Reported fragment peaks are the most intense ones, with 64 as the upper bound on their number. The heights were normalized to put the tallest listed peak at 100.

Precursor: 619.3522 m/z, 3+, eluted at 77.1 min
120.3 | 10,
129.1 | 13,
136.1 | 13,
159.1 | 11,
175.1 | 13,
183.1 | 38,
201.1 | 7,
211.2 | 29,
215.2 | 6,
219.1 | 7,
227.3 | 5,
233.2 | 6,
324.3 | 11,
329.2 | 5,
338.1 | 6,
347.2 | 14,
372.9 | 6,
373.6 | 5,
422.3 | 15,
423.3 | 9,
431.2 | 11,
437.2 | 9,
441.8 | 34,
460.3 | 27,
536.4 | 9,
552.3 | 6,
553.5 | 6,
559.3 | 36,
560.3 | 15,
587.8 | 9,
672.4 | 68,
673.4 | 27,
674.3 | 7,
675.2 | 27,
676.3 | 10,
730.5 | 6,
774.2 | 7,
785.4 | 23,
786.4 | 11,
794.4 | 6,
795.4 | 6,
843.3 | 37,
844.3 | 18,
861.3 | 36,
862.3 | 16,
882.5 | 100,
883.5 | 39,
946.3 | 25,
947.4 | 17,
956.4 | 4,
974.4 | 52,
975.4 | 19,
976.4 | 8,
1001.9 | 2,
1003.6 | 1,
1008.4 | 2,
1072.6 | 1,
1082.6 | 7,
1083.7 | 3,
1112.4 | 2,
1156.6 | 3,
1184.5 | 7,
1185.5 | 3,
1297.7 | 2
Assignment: W(+15.99)RSNDVSLPILVLTAR
Confidence in the match: likely
Observed mass: 1855.035 Da
Peak identities:
y1	175.1
b5 2+	338.1
y3	347.2
b7-H2O 2+	422.3
b7 2+	431.2
y8 2+	441.8
y4	460.3
b9 2+	536.4
y15 3+	552.3
y5	559.3
y6	672.4
y6 13C	673.4
b5	675.2
b5 13C	676.3
b6	774.2
y7	785.4
y7 13C	786.4
b7-H2O	843.3
b7	861.3
b7 13C	862.3
y8	882.5
y8 13C	883.5
b8-H2O	956.4
b8	974.4
b8 13C	975.4
y10	1082.6
y10 13C	1083.7
b10	1184.5
b10 13C	1185.5
b11	1297.7

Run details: The proteins had been digested by trypsin. Instrument: Orbitrap Fusion (fragmentation by HCD). Fragments were measured at unit resolution, so match them within 0.5 m/z.